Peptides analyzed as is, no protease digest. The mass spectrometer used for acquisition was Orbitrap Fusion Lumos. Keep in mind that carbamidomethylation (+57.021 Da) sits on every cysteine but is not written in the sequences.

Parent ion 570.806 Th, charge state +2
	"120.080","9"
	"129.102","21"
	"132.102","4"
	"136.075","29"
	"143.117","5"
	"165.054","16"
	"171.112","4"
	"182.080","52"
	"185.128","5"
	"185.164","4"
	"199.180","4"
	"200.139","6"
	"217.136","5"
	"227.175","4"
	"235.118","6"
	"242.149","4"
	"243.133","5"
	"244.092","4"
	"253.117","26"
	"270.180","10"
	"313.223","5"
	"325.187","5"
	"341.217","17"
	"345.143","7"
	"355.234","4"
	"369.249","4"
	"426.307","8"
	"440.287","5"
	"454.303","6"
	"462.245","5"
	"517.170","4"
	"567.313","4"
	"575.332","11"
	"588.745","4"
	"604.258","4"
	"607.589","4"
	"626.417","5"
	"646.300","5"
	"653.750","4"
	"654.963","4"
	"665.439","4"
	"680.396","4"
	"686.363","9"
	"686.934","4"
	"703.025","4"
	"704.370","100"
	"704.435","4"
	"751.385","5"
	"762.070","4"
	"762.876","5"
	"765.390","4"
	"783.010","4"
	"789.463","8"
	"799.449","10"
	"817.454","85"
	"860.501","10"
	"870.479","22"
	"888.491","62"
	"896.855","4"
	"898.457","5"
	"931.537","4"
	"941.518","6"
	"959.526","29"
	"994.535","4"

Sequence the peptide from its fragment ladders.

For the precursor at m/z 570.806 in charge state 2+, the neutral mass is 1139.597 Da.

The b ions, taken from the N-terminus, build up from a proton (1.007):
b2 235.118: +234.111 = a gap that could be A + Y, or F + S, or H + P
b4 462.245: +227.127 = a gap that could be A + R, or L/I + N, or Q + V
b5 575.332: +113.087 = L/I
b6 704.370: +129.038 = E
b7 817.454: +113.084 = L/I
b8 888.491: +71.037 = A
b9 959.526: +71.035 = A
Remaining mass between the last b ion and MH+ - H2O: 163.07 = Y

Together the steps give <234.111><227.127>LELAAY, with each open stretch written as its mass. Leu and Ile weigh the same, so both are written L.

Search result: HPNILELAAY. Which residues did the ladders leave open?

HP accounts for the 234.111 gap (calc. 234.112).
NI accounts for the 227.127 gap (calc. 227.127).
Calculated mass 1139.598 Da; observed 1139.597 Da.

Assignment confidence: very high
Peak labels: [(182.080, "y1"), (253.117, "y2"), (235.118, "b2"), (462.245, "b4"), (575.332, "b5"), (704.370, "b6"), (817.454, "b7"), (888.491, "b8"), (959.526, "b9"), (686.363, "b6-H2O"), (799.449, "b7-H2O"), (870.479, "b8-H2O"), (941.518, "b9-H2O"), (789.463, "a7"), (860.501, "a8"), (931.537, "a9"), (185.128, "int. LA"), (199.180, "int. IL-CO"), (227.175, "int. IL"), (243.133, "int. LE"), (325.187, "int. PNI"), (341.217, "int. NIL"), (567.313, "int. PNILE"), (680.396, "int. PNILEL"), (136.075, "Imm-Y")]